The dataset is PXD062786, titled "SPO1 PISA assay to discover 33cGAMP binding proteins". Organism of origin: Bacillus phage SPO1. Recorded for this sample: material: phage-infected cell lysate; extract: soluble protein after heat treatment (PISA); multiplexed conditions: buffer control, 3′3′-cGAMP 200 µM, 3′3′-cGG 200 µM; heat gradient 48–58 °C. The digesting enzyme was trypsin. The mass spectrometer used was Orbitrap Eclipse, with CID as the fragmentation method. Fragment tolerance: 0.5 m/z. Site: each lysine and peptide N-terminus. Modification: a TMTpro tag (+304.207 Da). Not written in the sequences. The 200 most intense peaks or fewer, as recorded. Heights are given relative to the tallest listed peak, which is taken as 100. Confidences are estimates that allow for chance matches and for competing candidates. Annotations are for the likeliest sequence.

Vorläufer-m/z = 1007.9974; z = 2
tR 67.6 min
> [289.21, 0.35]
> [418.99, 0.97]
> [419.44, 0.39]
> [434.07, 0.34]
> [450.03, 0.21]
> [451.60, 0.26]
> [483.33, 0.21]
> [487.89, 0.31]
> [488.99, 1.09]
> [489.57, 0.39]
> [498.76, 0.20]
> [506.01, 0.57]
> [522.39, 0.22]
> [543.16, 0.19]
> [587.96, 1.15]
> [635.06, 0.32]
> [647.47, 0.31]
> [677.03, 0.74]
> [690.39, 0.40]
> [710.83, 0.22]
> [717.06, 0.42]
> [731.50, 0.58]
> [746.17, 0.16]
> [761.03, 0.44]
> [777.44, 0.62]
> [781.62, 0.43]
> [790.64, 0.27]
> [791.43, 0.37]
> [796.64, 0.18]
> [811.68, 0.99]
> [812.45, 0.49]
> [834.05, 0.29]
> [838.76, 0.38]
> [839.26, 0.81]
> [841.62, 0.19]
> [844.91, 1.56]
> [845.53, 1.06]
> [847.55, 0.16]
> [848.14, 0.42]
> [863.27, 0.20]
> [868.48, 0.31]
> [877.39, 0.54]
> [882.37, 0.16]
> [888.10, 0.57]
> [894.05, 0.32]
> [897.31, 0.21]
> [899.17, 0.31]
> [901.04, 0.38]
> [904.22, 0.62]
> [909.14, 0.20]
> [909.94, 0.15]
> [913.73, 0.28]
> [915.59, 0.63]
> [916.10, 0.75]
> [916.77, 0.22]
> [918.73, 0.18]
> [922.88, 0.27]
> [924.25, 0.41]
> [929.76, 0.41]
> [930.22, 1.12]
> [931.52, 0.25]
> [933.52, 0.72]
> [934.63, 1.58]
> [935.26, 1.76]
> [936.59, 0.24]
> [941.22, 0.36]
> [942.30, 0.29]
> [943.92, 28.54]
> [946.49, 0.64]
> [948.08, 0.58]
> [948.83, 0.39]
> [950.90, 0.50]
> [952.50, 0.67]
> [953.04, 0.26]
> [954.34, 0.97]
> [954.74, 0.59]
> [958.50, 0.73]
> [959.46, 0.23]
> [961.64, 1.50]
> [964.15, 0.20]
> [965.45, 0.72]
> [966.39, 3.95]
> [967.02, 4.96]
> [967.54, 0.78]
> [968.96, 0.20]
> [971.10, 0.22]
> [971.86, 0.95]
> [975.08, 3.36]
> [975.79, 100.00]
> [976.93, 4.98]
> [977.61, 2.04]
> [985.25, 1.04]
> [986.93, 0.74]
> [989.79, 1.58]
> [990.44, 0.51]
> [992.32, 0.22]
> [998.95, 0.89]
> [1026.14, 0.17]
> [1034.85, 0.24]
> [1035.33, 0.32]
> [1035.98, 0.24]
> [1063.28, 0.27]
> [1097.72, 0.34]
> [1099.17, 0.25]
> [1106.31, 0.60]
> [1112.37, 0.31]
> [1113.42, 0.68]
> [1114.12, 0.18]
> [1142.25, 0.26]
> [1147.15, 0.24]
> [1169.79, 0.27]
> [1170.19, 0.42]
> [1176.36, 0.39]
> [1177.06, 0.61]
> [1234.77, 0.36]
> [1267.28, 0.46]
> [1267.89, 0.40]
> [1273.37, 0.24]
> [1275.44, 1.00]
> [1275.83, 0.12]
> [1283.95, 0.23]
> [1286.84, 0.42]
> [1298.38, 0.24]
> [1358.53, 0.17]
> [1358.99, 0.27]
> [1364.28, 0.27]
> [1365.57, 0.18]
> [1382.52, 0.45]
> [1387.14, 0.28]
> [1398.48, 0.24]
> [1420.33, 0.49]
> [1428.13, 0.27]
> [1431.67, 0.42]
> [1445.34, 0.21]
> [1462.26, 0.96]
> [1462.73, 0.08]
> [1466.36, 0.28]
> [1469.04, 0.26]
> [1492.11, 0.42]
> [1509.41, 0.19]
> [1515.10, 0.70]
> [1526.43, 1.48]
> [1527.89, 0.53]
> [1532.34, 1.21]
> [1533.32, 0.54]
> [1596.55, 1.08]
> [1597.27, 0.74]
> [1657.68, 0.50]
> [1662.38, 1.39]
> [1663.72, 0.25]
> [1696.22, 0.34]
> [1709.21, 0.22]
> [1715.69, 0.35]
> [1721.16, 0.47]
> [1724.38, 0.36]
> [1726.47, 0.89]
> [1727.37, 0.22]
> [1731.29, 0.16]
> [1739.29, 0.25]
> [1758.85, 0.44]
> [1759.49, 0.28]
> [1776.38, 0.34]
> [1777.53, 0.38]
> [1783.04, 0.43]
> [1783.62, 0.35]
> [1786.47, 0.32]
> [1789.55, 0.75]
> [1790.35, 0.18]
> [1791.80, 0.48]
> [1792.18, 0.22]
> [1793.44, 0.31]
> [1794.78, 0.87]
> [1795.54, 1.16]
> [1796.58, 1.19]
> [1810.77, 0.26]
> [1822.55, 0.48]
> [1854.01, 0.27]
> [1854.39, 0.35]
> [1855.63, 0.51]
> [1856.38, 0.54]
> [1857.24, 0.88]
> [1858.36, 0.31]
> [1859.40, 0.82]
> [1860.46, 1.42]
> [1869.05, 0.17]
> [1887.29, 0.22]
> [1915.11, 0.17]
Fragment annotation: none made
Peptide call: NSSM[+15.9949]VLM[+15.9949]AQEVAENR, probability 90%
Chemical formula: C75[13C]7H140N22[15N]2O30S2
Precursor mass error: +0.9 ppm
Cleavages seen: 0 of 14
Measured neutral mass: 2013.980 Da
Order not shown by the fragments: N1-R15